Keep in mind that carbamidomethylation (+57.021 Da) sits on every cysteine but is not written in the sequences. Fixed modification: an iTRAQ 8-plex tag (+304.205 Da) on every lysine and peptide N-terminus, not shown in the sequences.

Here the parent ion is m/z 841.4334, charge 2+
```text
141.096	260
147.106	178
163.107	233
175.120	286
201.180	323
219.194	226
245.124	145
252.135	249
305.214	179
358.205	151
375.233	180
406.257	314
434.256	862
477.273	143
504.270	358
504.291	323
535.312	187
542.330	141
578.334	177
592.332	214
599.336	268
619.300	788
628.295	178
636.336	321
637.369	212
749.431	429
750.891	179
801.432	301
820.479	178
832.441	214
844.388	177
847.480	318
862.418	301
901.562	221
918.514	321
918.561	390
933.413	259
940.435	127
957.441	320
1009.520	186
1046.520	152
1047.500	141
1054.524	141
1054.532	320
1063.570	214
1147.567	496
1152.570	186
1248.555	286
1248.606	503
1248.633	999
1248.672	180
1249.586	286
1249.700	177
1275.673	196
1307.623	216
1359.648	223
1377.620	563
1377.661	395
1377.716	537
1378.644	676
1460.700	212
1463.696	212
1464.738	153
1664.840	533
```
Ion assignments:
| m/z | ion |
|---|---|
| 175.120 | y1 |
| 375.233 | y3 |
| 504.270 | y4 |
| 619.300 | y5 |
| 933.413 | y8 |
| 1046.520 | y9 |
| 1147.567 | y10 |
| 1248.606 | y11 |
| 434.256 | b1 |
| 535.312 | b2 |
| 749.431 | b4 |
| 820.479 | b5 |
| 1063.570 | b7 |
| 1307.623 | b9 |
| 245.124 | y2-NH3 |
| 358.205 | y3-NH3 |
| 844.388 | y7-H2O |
| 406.257 | a1 |
| 832.441 | precursor-H2O++ |
| 305.214 | intact tag |
Best hit: ETTLAQDDEISR - firm, 99%
Modified residues: only the fixed ones | Monoisotopic mass: 1680.8473 Da | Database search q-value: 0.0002 | Observed mass: 1680.852 Da

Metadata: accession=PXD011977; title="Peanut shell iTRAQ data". Sample source (organism): Arachis hypogaea. Proteins were cut into peptides with trypsin. Instrument = TripleTOF 5600.